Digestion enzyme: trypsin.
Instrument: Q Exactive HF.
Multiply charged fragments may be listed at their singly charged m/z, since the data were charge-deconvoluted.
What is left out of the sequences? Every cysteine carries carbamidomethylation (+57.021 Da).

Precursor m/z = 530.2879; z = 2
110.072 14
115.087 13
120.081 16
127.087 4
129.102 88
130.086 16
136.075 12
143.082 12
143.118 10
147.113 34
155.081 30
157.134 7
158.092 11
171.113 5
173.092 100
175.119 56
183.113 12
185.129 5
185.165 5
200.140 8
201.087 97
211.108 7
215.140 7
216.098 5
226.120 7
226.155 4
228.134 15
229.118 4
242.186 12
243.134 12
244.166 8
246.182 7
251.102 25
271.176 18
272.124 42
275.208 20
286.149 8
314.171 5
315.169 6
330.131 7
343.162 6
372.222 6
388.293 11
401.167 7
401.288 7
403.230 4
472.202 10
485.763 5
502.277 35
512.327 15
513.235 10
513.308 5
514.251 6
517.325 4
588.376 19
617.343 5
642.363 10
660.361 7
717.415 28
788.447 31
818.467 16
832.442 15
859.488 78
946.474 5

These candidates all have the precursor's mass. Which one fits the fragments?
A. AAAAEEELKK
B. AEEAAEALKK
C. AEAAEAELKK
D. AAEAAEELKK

Pick C, AEAAEAELKK. b and y ions that find a matching peak: 5 for A, 9 for B, 11 for C and 9 for D.

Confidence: 0.99
Fragment ions:
- 115.087: int AA-CO
- 129.102: y1-H2O+
- 130.086: y1-NH3+
- 143.082: int AA
- 147.113: y1+
- 173.092: a2+
- 201.087: b2+
- 215.140: int EL-CO
- 242.186: int LK
- 243.134: int EL
- 272.124: b3+
- 275.208: y2+
- 314.171: int AEL
- 330.131: int EAE
- 343.162: b4+
- 388.293: y3+
- 401.167: int EAAE
- 472.202: b5+
- 485.763: y9-H2O++
- 588.376: y5+
- 717.415: y6+
- 788.447: y7+
- 859.488: y8+